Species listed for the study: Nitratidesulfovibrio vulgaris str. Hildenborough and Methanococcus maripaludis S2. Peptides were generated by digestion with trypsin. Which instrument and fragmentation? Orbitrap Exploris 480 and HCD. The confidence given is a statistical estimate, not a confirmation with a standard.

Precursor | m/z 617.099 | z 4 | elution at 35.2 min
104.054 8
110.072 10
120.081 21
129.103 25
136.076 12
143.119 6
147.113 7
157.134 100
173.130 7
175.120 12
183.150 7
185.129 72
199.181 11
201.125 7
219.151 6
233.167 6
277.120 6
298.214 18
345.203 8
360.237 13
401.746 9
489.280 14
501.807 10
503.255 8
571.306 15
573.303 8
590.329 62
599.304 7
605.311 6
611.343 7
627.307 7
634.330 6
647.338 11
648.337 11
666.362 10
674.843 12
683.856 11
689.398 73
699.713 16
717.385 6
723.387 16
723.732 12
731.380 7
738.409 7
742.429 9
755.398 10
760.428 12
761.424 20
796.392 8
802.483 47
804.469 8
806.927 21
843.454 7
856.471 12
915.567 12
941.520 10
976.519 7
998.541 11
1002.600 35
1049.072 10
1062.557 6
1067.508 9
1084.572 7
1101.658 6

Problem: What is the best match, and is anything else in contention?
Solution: {"ALLATNGLVHQDMVSLLVTEGKR": "99%"}

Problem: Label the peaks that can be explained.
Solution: 175.120 y1 | 360.237 y3 | 489.280 y4 | 590.329 y5 | 689.398 y6 | 345.203 y6++ | 802.483 y7 | 401.746 y7++ | 915.567 y8 | 1002.600 y9 | 501.807 y9++ | 738.409 y13++ | 806.927 y14++ | 856.471 y15++ | 941.520 y17++ | 998.541 y18++ | 1049.072 y19++ | 699.713 y19+++ | 723.387 y20+++ | 185.129 b2 | 298.214 b3 | 573.303 y5-NH3 | 157.134 a2 | 173.130 internal-SL-CO | 201.125 internal-SL | 104.054 imm M | 110.072 imm H

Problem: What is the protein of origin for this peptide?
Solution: Inositol-1-monophosphatase (suhB, Q72BF6, Nitratidesulfovibrio vulgaris), residues 241 to 263.

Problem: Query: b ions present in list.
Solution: b2 and b3.

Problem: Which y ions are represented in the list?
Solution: y1, y3, y4, y5, y6, y7, y8, y9, y13, y14, y15, y17, y18, y19 and y20.